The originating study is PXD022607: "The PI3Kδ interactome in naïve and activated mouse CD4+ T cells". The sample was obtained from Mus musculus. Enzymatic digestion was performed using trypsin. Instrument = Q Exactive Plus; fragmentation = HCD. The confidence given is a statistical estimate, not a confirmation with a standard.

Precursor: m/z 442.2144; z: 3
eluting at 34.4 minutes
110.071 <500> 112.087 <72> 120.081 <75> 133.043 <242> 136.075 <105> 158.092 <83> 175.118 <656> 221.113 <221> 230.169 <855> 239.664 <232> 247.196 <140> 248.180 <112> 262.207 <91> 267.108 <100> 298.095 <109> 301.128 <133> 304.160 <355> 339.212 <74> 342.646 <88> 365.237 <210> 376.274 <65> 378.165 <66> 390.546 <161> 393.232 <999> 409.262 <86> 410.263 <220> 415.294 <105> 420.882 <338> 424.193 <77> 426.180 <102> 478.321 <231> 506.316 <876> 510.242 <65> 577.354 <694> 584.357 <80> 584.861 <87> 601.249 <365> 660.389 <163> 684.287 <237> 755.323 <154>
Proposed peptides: {"[TMT6plex]-YIAM[Oxidation]C[Carbamidomethyl]HER": "99%"}
Error: -4.0 ppm
Matched intensity: 81%
Cleavages seen: 7 of 7
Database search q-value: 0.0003
Neutral mass: 1323.621 Da
Residues the ladder does not order: none
Peaks accounted for: imm H 110.071; imm R-NH3 112.087; imm C(cam) 133.043; imm Y 136.075; y1-NH3 158.092; y1 175.118; y3++ 221.113; whole tag 230.169; internal HE 267.108; internal C[Carbamidomethyl]H 298.095; y4++ 301.128; y2 304.160; a1 365.237; b1 393.232; precursor-CH4SO+++ 420.882; y3-NH3 424.193; a2 478.321; b2 506.316; b3 577.354; y4 601.249; b4-CH4SO 660.389; y5-CH4SO 684.287; y6-CH4SO 755.323